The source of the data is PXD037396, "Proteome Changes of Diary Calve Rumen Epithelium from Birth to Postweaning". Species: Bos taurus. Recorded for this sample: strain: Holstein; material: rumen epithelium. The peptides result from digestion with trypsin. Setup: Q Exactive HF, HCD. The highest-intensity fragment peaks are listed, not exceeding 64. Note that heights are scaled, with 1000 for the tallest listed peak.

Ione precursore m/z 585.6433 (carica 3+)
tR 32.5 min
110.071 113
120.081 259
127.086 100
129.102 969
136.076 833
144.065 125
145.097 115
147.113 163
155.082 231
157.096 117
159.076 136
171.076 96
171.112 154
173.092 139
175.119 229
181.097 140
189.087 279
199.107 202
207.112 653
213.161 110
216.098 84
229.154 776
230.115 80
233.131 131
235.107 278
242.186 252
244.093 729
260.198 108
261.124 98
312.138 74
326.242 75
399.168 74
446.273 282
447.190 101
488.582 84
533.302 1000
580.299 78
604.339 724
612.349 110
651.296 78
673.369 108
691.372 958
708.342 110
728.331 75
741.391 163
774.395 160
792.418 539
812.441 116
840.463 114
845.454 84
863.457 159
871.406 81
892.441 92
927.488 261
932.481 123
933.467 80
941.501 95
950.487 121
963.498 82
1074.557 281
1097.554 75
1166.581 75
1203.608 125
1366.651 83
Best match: LKPTMSFSATSASSLAR
Certainty: 99%
Modified residues: none
Error: +2.7 ppm
Share of listed intensity explained: 34%
Species: Bos taurus
Peak assignments:
120.081 → imm(F)
175.119 → y1
242.186 → b2
446.273 → y4
533.302 → y5
604.339 → y6
691.372 → y7
792.418 → y8
863.457 → y9
932.481 → y10-H2O
933.467 → y10-NH3
950.487 → y10
963.498 → b9
1097.554 → y11
1166.581 → y12-H2O